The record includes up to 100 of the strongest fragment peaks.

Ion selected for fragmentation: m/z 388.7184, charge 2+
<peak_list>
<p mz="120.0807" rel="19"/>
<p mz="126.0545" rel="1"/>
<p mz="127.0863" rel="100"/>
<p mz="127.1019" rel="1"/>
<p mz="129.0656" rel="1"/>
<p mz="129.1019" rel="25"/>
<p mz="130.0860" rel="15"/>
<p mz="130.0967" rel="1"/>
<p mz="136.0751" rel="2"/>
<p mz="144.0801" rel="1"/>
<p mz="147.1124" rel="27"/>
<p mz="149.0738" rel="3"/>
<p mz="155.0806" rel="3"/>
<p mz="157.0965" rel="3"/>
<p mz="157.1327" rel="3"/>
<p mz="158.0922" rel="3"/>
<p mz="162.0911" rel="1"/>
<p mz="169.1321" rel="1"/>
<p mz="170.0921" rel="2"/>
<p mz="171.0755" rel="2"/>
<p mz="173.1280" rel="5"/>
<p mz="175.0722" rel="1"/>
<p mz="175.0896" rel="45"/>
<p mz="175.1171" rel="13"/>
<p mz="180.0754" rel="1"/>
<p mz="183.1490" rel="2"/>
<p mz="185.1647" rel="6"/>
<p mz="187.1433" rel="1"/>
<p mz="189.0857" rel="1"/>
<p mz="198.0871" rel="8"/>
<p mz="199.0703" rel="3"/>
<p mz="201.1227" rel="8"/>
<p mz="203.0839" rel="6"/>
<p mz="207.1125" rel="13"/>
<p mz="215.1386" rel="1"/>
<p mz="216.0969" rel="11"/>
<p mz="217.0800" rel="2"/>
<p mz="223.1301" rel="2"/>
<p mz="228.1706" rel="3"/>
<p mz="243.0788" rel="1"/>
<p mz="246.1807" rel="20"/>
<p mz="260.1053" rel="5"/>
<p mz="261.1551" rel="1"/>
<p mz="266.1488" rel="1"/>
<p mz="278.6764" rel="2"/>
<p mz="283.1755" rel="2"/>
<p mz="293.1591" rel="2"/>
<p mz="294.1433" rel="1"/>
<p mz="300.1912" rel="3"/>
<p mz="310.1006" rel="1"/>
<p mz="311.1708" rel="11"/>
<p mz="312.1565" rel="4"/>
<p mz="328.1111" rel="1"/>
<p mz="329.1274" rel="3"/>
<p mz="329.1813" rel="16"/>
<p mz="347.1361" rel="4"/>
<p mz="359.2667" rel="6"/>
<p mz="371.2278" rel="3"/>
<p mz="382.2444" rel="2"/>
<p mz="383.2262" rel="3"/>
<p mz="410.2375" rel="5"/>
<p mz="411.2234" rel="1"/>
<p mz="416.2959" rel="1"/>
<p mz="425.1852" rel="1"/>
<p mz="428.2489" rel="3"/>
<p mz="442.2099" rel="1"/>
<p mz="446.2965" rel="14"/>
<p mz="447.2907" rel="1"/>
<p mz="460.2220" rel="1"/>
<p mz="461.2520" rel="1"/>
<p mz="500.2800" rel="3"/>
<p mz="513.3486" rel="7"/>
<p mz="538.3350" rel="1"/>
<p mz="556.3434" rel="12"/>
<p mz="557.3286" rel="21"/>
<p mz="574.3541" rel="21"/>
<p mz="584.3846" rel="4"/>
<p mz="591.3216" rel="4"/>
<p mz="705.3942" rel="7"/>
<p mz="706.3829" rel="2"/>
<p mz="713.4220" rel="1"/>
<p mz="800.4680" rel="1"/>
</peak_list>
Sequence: AMQSLVK - very strong
PTMs: none
Share of listed intensity explained: 48%
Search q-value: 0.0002
From protein: Charged multivesicular body protein 3 (Chmp3, Q9CQ10)
Location: 113-119
Taxon: Mus musculus
Residues the ladder does not order: none
What each peak is:
y1-H2O 129.1019
y1-NH3 130.0860
y1 147.1124
a2 175.0896
b2 203.0839
y4-NH3^2 215.1386
y2-H2O 228.1706
y2 246.1807
y5-H2O^2 278.6764
internal SLV 300.1912
internal QSL-H2O 311.1708
internal MQS-H2O 329.1274
internal QSL 329.1813
internal MQS 347.1361
y3 359.2667
internal QSLV 428.2489
y4 446.2965
internal MQSL 460.2220
y5-H2O 556.3434
y5-NH3 557.3286
y5 574.3541
y6 705.3942

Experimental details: The sample was obtained from Mus musculus. Sample details: material: male germ cells; fraction: fraction 3. The peptides result from digestion with trypsin. Spectra were recorded on Q Exactive HF using HCD fragmentation.